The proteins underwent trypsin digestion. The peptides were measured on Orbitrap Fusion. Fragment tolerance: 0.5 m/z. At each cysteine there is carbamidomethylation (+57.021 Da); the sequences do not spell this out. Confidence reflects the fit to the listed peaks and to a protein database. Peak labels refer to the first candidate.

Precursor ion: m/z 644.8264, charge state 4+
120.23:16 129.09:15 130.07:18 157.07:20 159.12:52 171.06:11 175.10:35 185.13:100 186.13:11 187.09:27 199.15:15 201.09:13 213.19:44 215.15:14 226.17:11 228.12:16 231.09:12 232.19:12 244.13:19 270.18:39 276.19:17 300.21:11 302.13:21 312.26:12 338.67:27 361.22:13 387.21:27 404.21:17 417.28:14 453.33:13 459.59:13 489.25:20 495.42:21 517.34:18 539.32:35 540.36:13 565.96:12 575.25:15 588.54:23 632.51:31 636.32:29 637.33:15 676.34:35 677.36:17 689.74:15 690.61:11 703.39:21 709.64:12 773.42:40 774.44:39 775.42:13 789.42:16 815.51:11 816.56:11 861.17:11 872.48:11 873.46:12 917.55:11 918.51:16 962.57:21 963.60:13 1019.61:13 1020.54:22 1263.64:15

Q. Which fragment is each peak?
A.
m/z 157.07: y1-H2O+ or y2++
m/z 159.12: imm. W
m/z 175.10: y1+
m/z 213.19: y3++
m/z 270.18: y5++
m/z 276.19: b2+
m/z 312.26: y2+
m/z 338.67: y6++
m/z 387.21: b3-NH3+
m/z 404.21: b3+
m/z 489.25: a4+
m/z 495.42: y9++
m/z 517.34: b4+
m/z 539.32: y5+
m/z 540.36: y5+ isotope
m/z 588.54: y10++
m/z 676.34: y6+
m/z 677.36: y6+ isotope
m/z 709.64: y12++
m/z 789.42: y7+
m/z 917.55: b8+
m/z 918.51: y8+
m/z 1019.61: b17++

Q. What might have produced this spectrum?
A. FQQLIDDGELLEWAEIHGGLHR
Confidence in the match: secure, 99%
Could also be: none in contention

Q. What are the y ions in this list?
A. y1, y2, y3, y5, y6, y7, y8, y9, y10 and y12.

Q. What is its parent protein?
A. Guanylate kinase (gmk, A0QWS9), residues 74 to 95.

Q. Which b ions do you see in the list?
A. b2, b3, b4, b8 and b17.

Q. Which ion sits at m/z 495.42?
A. The identity of the m/z 495.42 peak is y9++: the last 9 residues (AEIHGGLHR), charge 2+.